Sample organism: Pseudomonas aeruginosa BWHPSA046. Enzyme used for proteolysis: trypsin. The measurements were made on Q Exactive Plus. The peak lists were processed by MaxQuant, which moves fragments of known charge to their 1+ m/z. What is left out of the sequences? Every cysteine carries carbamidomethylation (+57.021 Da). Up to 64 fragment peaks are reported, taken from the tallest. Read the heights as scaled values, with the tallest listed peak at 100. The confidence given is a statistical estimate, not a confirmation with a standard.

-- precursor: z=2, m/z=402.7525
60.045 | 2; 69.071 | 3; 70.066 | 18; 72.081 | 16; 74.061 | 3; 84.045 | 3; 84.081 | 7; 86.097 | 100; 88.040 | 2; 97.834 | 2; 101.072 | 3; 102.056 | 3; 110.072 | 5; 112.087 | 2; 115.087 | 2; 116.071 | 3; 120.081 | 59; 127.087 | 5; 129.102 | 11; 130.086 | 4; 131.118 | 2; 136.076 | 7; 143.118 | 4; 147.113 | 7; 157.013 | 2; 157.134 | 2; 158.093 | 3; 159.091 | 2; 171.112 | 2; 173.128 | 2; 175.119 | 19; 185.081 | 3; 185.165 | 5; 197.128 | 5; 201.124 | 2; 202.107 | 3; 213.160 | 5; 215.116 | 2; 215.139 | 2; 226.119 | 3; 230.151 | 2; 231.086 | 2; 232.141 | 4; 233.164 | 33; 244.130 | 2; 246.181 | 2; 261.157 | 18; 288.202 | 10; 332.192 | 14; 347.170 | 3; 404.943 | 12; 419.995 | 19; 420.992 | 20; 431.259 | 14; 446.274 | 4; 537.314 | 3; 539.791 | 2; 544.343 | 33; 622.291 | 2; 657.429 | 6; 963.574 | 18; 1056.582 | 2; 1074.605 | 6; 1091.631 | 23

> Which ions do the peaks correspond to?
72.081 (imm. V) | 84.081 (imm. K-NH3) | 86.097 (imm. L/I) | 120.081 (imm. F) | 129.102 (y1-H2O) | 130.086 (y1-NH3) | 143.118 (internal-VA-CO) | 147.113 (y1) | 171.112 (internal-VA) | 185.165 (internal-IV-CO) | 213.160 (internal-IV) | 233.164 (a2) | 244.130 (y2-NH3) | 261.157 (b2) | 332.192 (y3) | 431.259 (y4) | 544.343 (b5) | 657.429 (y6)

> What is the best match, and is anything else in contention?
FLIVANK
Probability: 0.99

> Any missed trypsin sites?
Zero.

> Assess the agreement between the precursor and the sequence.
The computed m/z is 402.7525; the error is therefore -0.1 ppm.

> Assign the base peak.
The ion observed at m/z 86.097 is imm. L/I. It represents the immonium ion of leucine or isoleucine.

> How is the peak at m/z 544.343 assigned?
The identity of the m/z 544.343 peak is b5: the first 5 residues (FLIVA), charge 1+.